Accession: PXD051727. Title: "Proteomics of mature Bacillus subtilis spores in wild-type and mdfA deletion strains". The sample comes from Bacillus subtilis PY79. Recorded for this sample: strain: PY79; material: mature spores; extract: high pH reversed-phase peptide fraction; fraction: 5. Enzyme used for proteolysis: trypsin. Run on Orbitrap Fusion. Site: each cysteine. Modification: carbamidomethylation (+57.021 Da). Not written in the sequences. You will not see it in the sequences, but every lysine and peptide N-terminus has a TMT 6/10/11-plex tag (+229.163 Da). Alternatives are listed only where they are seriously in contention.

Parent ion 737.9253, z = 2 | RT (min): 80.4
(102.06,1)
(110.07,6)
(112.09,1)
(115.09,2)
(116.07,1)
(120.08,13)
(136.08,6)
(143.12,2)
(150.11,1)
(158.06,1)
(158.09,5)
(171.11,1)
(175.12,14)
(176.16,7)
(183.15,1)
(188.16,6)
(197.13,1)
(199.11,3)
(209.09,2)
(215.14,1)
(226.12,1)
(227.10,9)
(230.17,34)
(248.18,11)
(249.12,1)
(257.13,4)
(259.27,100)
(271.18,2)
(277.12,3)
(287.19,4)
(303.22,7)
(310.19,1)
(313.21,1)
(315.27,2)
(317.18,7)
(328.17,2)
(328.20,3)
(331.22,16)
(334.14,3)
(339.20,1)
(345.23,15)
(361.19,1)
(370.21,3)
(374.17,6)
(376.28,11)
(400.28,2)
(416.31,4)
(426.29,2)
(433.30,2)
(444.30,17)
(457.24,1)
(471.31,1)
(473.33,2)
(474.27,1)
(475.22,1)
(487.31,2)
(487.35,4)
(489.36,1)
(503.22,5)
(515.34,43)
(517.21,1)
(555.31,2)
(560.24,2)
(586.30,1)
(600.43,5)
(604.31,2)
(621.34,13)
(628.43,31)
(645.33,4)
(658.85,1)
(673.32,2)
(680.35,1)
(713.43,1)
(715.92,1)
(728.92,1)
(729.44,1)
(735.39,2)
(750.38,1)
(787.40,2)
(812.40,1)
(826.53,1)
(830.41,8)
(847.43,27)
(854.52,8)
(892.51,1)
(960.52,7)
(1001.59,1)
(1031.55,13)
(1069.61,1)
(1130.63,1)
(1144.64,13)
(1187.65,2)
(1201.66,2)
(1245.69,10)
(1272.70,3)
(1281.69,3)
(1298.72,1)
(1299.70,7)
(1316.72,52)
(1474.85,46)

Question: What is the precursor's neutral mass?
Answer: The calculation (m/z − 1.00728) × 2 returns 1473.836 Da.

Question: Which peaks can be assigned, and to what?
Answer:
| m/z | ion |
|---|---|
| 102.06 | E immonium |
| 112.09 | R-NH3 immonium |
| 120.08 | F immonium |
| 158.09 | y1-NH3 |
| 175.12 | y1 |
| 230.17 | whole tag |
| 271.18 | y2-NH3 |
| 303.22 | a1 |
| 328.20 | y3-NH3 |
| 331.22 | b1 |
| 334.14 | internal-FEG |
| 345.23 | y3 |
| 374.17 | internal-PEF |
| 416.31 | a2 |
| 426.29 | b2-H2O |
| 444.30 | b2 |
| 457.24 | y4-NH3 |
| 474.27 | y4 |
| 487.35 | a3 |
| 503.22 | internal-PEFE |
| 515.34 | b3 |
| 560.24 | internal-PEFEG |
| 600.43 | a4 |
| 604.31 | y5-NH3 |
| 621.34 | y5 |
| 628.43 | b4 |
| 673.32 | internal-PEFEGL |
| 728.92 | p-H2O++ |
| 750.38 | y6 |
| 826.53 | a6 |
| 830.41 | y7-NH3 |
| 847.43 | y7 |
| 854.52 | b6 |
| 960.52 | y8 |
| 1001.59 | b7 |
| 1031.55 | y9 |
| 1130.63 | b8 |
| 1144.64 | y10 |
| 1187.65 | b9 |
| 1474.85 | p |

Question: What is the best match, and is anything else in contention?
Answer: TLAIPEFEGLR (99%)

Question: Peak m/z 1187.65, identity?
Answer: Ion: b9. m/z: 1187.65. Corresponds to the first 9 residues (TLAIPEFEG), charge 1+.

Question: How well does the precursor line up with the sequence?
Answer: The theoretical value, m/z 737.9270, yields a relative error of -2.3 ppm.